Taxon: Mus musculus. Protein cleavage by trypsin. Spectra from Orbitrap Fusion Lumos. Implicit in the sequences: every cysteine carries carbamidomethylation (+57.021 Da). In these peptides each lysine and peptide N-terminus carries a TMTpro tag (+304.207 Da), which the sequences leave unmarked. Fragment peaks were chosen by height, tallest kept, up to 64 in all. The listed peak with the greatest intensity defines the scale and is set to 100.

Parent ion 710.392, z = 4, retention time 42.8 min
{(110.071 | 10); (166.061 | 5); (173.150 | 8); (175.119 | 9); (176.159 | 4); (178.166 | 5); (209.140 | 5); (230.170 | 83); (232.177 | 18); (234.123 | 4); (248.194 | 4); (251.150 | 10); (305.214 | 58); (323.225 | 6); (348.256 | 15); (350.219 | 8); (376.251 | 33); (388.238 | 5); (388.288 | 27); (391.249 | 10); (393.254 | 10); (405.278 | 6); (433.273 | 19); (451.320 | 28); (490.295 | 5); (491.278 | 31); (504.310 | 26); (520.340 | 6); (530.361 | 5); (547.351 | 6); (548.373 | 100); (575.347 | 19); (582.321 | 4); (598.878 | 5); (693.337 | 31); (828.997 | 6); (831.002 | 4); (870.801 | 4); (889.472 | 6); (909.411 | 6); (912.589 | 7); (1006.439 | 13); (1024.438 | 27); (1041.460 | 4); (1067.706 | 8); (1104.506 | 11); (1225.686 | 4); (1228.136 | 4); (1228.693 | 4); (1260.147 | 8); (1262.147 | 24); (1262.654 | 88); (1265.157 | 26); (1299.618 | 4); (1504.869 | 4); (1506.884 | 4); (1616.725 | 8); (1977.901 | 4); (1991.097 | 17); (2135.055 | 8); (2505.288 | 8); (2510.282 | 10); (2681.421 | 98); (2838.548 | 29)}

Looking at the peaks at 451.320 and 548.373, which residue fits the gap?
The two peaks differ by 97.053; this matches proline (P), residue mass 97.053.

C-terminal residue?
K = lysine.

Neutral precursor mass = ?
Mass (neutral) 2837.539 Da, computed as (m/z − 1.00728) × 4.

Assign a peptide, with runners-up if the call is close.
ADSDSEDKGEESKPK - 0.99

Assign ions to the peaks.
whole tag: 305.21
a1: 348.26
b1: 376.25
y1: 451.32
b2: 491.28
y2-H2O: 530.36
y2: 548.37
y5++: 598.88
b4: 693.34
b6: 909.41
b7: 1024.44
y4: 1067.71
prec: 2838.55

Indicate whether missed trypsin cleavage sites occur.
1 (after K8).